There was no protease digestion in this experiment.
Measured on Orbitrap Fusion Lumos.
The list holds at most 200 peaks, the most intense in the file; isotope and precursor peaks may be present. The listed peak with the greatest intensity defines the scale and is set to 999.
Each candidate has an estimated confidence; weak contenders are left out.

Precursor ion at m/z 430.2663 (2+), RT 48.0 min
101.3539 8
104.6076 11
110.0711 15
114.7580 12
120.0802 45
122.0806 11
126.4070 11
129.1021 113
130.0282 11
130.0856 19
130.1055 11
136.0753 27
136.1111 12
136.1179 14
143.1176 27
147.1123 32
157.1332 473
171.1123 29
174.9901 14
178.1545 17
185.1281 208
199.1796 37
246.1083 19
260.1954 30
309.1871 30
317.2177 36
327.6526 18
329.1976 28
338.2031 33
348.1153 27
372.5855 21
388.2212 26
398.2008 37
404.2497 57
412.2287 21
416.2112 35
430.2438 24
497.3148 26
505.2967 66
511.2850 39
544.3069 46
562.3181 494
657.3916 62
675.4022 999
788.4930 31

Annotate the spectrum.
[(147.1123, "y1 +K"), (260.1954, "y2 +L"), (317.2177, "y3 +G"), (404.2497, "y4 +S"), (505.2967, "y5 +T"), (562.3181, "y6 +G"), (675.4022, "y7 +L"), (338.2031, "y7 2+"), (788.4930, "y8 +L"), (185.1281, "b2 +AL"), (129.1021, "y1-H2O"), (130.0856, "y1-NH3"), (544.3069, "y6-H2O"), (657.3916, "y7-H2O"), (329.1976, "y7-H2O 2+"), (157.1332, "a2"), (143.1176, "int LG-CO"), (171.1123, "int LG"), (246.1083, "int GTS"), (130.1055, "y1-H2O 13C")]

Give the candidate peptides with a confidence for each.
ALLGTSGLK
Assignment confidence: 99%
Could also be: none

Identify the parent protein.
Death-associated protein kinase 3 (DAPK3, O43293), residues 402 to 410.